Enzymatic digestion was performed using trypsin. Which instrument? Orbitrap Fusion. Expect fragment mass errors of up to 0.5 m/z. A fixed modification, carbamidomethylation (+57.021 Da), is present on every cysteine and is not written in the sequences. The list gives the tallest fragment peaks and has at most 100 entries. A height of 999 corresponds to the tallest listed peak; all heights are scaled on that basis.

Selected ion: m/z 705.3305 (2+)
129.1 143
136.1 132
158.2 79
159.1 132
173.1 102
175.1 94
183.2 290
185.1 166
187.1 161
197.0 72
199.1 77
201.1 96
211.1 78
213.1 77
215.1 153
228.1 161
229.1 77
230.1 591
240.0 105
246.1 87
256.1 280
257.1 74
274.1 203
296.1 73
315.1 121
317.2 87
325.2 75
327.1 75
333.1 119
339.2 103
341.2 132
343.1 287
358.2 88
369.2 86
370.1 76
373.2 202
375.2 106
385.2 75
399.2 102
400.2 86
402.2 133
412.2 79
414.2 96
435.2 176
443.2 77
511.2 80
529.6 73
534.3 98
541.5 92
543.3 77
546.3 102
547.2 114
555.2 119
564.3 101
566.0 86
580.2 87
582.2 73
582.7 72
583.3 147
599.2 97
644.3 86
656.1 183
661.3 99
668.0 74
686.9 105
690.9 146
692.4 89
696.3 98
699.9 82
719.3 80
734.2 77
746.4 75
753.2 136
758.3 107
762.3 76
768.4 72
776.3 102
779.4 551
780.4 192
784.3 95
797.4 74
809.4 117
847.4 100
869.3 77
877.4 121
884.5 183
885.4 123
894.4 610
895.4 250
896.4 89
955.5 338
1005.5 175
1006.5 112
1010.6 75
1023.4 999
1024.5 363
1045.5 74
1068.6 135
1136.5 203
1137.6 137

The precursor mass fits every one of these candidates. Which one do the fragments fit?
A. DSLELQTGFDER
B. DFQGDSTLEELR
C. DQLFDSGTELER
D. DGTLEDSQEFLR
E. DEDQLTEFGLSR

D.

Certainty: secure, 99%
Fragment annotation: {"y8": 1023.4, "y7": 894.4, "y6": 779.4, "y8 M+1": 1024.5, "b3-H2O": 256.1, "y7 M+1": 895.4, "b3": 274.1, "y9": 1136.5, "y6 M+1": 780.4, "y3": 435.2, "y8-H2O": 1005.5, "y9 M+1": 1137.6, "y7-NH3": 877.4, "y4-NH3": 547.2, "y8-H2O M+1": 1006.5, "b2": 173.1, "y4": 564.3, "precursor-H2O²⁺": 696.3, "y1": 175.1, "y5": 692.4, "a3": 246.1, "b4-H2O": 369.2, "y1-NH3": 158.2, "y6-NH3": 762.3}